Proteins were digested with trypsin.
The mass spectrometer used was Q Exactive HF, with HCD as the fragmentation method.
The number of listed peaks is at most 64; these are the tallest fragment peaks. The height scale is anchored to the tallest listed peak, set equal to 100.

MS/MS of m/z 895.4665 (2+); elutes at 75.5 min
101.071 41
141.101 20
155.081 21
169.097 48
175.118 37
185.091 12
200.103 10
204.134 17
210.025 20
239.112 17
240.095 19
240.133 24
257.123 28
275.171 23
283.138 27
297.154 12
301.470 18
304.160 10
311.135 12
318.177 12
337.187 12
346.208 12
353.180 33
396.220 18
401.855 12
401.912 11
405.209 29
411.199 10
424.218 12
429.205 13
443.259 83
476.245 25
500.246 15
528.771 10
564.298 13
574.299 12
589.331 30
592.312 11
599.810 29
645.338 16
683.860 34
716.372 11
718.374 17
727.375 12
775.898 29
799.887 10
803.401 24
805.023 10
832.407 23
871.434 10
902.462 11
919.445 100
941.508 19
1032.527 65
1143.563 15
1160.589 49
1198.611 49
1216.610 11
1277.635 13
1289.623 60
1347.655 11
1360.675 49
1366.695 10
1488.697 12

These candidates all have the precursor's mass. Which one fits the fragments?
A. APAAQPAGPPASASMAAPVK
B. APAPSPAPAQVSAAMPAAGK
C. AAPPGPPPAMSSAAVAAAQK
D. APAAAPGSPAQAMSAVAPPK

Answer: B
Counting the matched b and y ions gives 4 for A, 22 for B, 6 for C and 3 for D.

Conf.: almost certain, 99%
Fragment ions: [(204.134, "y(2)+"), (275.171, "y(3)+"), (346.208, "y(4)+"), (443.259, "y(5)+"), (574.299, "y(6)+"), (645.338, "y(7)+"), (716.372, "y(8)+"), (803.401, "y(9)+"), (902.462, "y(10)+"), (1198.611, "y(13)+"), (599.810, "y(13)++"), (1366.695, "y(15)+"), (683.860, "y(15)++"), (727.375, "y(16)++"), (775.898, "y(17)++"), (169.097, "b(2)+"), (240.133, "b(3)+"), (337.187, "b(4)+"), (424.218, "b(5)+"), (592.312, "b(7)+"), (1216.610, "b(14)+"), (1347.655, "b(15)+"), (718.374, "y(16)-H2O++"), (871.434, "b(10)-NH3+"), (141.101, "a(2)+"), (396.220, "a(5)+"), (200.103, "AAG internal"), (297.154, "PAQ internal"), (353.180, "PAPS internal"), (101.071, "imm. Q")]
Looks chimeric with: ATQQAEQLSNELATER (2+), giving y(1)+ 175.118, y(2)+ 304.160, y(3)+ 405.209, b(4)+ 429.205, y(4)+ 476.245, b(5)+ 500.246, y(5)+ 589.331, y(7)+ 832.407, y(8)+ 919.445, y(9)+ 1032.527, y(10)+ 1160.589, y(11)+ 1289.623